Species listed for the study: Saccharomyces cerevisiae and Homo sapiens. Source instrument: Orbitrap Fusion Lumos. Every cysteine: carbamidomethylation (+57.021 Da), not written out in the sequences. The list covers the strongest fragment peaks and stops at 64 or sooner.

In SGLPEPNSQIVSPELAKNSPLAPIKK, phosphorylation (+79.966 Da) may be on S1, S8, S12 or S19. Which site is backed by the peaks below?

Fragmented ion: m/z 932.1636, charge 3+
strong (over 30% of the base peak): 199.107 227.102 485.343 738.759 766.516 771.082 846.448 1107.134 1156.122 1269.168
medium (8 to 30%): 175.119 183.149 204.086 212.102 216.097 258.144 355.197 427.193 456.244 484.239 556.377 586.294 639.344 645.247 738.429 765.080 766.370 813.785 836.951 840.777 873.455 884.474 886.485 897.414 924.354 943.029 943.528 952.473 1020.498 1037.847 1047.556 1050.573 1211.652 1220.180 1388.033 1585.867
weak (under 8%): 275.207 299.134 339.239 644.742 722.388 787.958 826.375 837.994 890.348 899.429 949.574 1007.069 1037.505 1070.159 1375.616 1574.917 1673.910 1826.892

On the basis of y9 at 1047.556 and y14 at 1585.867, the site that fits is S19, not S12. Take y15^2 at 836.951, y16^2 at 886.485 and y14 at 1585.867: this evidence fits S19 and not S8. The modification must be on S19, not on S1, to fit y16^2 at 886.485, y21^2 at 1156.122 and y23^2 at 1269.168. The modified site is S19, giving SGLPEPNSQIVSPELAKNS(ph)PLAPIKK.

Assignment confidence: 99%
What each peak is: PE-CO internal = 199.107, PN internal = 212.102, SQ internal = 216.097, PE internal = 227.102, b3 = 258.144, y2 = 275.207, PNS internal = 299.134, PIK internal = 339.239, b4 = 355.197, PNSQ internal = 427.193, a5 = 456.244, b5 = 484.239, y4 = 485.343, y5 = 556.377, PNSQIV internal = 639.344, y7 = 766.516, y15-H3PO4^2 = 787.958, y15^2 = 836.951, y23^3 = 846.448, y16^2 = 886.485, y17^2 = 943.029, y17^2+i = 943.528, y9-H3PO4 = 949.574, y9 = 1047.556, y19^2 = 1050.573, y21-H3PO4^2 = 1107.134, y21^2 = 1156.122, b24-H3PO4^2 = 1211.652, y23-H3PO4^2 = 1220.180, y23^2 = 1269.168, y15-H3PO4 = 1574.917, y14 = 1585.867